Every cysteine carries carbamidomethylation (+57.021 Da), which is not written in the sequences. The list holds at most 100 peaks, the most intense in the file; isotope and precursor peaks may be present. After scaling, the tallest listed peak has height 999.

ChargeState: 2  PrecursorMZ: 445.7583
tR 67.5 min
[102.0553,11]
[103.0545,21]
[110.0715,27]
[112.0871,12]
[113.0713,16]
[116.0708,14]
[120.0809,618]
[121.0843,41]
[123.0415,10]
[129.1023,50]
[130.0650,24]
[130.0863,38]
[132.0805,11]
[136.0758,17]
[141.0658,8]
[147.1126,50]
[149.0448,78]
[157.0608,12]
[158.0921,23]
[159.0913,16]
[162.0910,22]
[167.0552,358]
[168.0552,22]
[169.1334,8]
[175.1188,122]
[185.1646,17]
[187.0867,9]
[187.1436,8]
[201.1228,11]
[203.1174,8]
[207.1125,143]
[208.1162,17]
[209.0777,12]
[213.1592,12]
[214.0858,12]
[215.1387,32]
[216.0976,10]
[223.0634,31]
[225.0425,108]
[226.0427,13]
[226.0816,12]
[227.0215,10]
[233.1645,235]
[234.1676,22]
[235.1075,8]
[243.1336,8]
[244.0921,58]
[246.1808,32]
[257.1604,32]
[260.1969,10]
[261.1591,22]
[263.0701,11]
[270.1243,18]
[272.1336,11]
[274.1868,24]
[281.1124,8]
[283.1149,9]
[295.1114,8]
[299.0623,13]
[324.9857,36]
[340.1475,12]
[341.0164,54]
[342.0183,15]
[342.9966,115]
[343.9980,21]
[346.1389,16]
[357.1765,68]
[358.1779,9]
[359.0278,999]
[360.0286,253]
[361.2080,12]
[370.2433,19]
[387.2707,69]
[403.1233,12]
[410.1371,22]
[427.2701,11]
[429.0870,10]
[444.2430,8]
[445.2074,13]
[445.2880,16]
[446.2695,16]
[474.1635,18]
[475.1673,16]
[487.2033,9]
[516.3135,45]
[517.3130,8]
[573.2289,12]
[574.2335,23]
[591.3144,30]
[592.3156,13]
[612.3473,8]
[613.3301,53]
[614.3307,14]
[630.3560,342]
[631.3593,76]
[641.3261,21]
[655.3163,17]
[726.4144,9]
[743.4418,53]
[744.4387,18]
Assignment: FINELVR (confident, 99%)
Chemical formula: C41H67N11O11
Calculated mass: 889.5022 Da
Mass error: -0.1 ppm
Measured neutral mass: 889.502 Da
Peptide ends: one end was not made by the enzyme
Fragment assignments: imm. E (102.0553), imm. R-NH3 (112.0871), imm. F (120.0809), imm. F iso1 (121.0843), y1-NH3 (158.0921), y1 (175.1188), a2 (233.1645), a2 iso1 (234.1676), y2-NH3 (257.1604), b2 (261.1591), y2 (274.1868), internal INE (357.1765), internal INE iso1 (358.1779), y3-NH3 (370.2433), y3 (387.2707), y4 (516.3135), y4 iso1 (517.3130), y5-H2O (612.3473), y5-NH3 (613.3301), y5-NH3 iso1 (614.3307), y5 (630.3560), y5 iso1 (631.3593), y6-NH3 (726.4144), y6 (743.4418), y6 iso1 (744.4387)

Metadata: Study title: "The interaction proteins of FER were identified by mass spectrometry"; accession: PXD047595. This one is from Arabidopsis thaliana. Digestion enzyme: trypsin. Data were collected with HCD fragmentation on Q Exactive Plus.